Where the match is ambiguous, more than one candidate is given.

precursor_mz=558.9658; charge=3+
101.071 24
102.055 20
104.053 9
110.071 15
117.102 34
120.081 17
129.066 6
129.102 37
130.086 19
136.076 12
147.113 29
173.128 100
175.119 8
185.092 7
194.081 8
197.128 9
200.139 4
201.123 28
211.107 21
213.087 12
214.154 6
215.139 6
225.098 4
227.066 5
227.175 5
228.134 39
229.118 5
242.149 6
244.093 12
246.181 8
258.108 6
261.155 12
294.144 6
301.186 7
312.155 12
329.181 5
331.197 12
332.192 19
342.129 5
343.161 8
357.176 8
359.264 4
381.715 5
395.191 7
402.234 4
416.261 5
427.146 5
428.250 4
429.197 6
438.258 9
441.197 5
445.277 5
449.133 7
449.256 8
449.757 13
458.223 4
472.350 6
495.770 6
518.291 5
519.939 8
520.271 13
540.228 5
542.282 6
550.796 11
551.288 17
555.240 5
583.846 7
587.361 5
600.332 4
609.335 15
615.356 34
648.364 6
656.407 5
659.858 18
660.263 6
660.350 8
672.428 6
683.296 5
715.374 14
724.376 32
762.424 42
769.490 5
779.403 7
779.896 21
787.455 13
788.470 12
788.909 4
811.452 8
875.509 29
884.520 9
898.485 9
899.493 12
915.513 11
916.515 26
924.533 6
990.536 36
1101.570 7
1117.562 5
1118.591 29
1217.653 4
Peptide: VQQ[Deamidated]TVQDLFGRAPSK - 98%
PTMs: deamidation on Q3
Formula: C73H119N21O24
Matched intensity: 59%
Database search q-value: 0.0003
Species: Homo sapiens
Order not fixed by the main ion series: V1-Q2, G10-R11, P13-S14
Annotation:
mz,ion
147.11,y1
331.20,y3
402.23,y4
615.36,y6
762.42,y7
381.72,y7²⁺
875.51,y8
438.26,y8²⁺
990.54,y9
495.77,y9²⁺
1118.59,y10
1217.65,y11
609.34,y11²⁺
659.86,y12²⁺
724.38,y13²⁺
228.13,b2
357.18,b3
458.22,b4
129.10,y1-H2O
130.09,y1-NH3
1101.57,y10-NH3
550.80,y10-H2O²⁺
551.29,y10-NH3²⁺
600.33,y11-H2O²⁺
715.37,y13-H2O²⁺
779.40,y14-H2O²⁺
779.90,y14-NH3²⁺
211.11,b2-NH3
441.20,b4-NH3
200.14,a2
329.18,a3
173.13,int(TV-CO)
185.09,int(PS)
201.12,int(TV)
229.12,int(DL)
244.09,int(QD)
258.11,int(QQ[Deamidated])
343.16,int(VQD)
101.07,imm. Q
120.08,imm. F

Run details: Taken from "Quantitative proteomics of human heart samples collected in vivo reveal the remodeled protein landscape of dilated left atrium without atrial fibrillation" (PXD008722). Derived from Homo sapiens. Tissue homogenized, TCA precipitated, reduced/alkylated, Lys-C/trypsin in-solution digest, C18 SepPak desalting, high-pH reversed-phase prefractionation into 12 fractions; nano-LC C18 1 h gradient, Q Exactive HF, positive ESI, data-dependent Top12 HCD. Sample details: material: right atrium biopsy; clinical group: mitral valve regurgitation; fraction: 1. The sample was digested using trypsin. Acquired with HCD fragmentation.